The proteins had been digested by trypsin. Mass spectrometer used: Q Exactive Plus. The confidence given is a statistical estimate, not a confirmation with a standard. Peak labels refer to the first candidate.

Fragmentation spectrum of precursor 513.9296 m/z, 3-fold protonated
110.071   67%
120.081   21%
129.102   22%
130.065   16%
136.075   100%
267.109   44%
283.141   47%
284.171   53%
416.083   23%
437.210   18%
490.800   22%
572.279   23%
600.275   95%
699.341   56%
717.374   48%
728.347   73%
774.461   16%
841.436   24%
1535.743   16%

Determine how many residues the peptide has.
Residue count: 13.

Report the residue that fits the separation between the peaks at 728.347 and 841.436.
Peak-to-peak difference 113.089; matches leucine or isoleucine (L/I), residue mass 113.084.

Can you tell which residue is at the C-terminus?
Lysine, i.e. K.

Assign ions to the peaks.
y2 284.171 | y6 728.347 | y7 841.436 | b2 267.109 | b4 437.210 | b5 600.275 | b6 699.341 | y1-H2O 129.102 | y10-NH3^2 572.279 | immonium H 110.071 | immonium Y 136.075

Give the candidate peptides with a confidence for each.
HEIGYVLGQMQHK (firm)

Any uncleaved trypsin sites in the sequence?
No missed cleavages.